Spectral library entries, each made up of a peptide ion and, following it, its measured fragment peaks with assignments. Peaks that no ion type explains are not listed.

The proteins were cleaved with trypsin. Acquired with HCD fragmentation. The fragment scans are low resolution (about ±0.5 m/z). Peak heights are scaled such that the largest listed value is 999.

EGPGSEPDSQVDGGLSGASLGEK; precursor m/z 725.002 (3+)
129.09 69 y1-H2O
147.16 95 y1
266.16 50 b3-H2O
315.19 59 y3-H2O
323.14 104 b4-H2O
333.18 150 y3
410.22 158 b5-H2O
428.23 239 b5 or y4-H2O
446.24 72 y4
533.30 189 y5
534.31 54 y5 13C
539.23 161 b6-H2O
540.18 60 b6-H2O 13C
557.23 257 b6
558.21 77 b6 13C
604.30 111 y6
605.26 56 y6 13C
661.31 464 y7
662.31 202 y7 13C
730.30 77 y8-H2O
748.38 999 y8
749.34 384 y8 13C
769.29 62 b8
800.34 80 y17-NH3 2+ or y17-H2O 2+
809.08 121 y17 2+
838.36 66 b9-H2O
856.31 86 b9
861.41 143 y9
862.42 65 y9 13C
918.46 111 y10
919.45 82 y10 13C
975.49 156 y11
976.47 80 y11 13C
984.37 57 b10
Estimated probability: 0.99